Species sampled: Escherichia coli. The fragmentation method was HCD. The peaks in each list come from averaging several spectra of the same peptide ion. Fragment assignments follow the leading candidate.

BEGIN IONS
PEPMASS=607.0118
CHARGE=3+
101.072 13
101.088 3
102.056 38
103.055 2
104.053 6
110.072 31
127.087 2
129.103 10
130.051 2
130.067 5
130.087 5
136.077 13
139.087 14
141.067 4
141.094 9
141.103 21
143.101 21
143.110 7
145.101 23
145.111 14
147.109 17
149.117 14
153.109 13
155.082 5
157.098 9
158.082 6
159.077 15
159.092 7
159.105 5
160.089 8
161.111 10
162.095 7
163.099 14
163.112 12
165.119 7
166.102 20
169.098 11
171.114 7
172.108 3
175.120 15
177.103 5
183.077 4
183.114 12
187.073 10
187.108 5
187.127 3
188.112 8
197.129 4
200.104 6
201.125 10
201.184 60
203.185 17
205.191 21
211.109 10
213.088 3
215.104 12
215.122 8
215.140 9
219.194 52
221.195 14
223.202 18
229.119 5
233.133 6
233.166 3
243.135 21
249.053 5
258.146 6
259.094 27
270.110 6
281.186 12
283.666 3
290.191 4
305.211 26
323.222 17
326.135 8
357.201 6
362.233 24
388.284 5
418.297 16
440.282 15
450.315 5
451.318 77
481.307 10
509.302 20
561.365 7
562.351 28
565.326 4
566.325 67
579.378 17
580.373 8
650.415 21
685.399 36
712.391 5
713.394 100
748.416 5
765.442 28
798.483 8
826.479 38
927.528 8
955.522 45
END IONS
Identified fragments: 713.394 [b4], 451.318 [y1], 566.325 [b3], 955.522 [b6], 102.056 [imm E], 826.479 [b5], 685.399 [a4], 765.442 [y4], 562.351 [y2-NH3], 305.211 [cleaved tag], 362.233 [b1], 650.415 [y3], 509.302 [b2], 579.378 [y2], 101.072 [imm Q], 481.307 [a2], 927.528 [a6], 580.373 [y2 isotope], 798.483 [a5], 561.365 [y2-H2O], 748.416 [y4-NH3], 290.191 [y2++]
Rank 1: (itraq8)-GFGFLEVDAQK(itraq8)
Reliability: very high
Other possibilities: nothing close
Theoretical neutral mass: 1818.0137 Da
Intensity explained: 42%
Bond coverage: 10 of 10
Protein match: Exoribonuclease 2 (rnb, P30850)
Protein's organism: Escherichia coli
Residues whose order the peaks leave open: none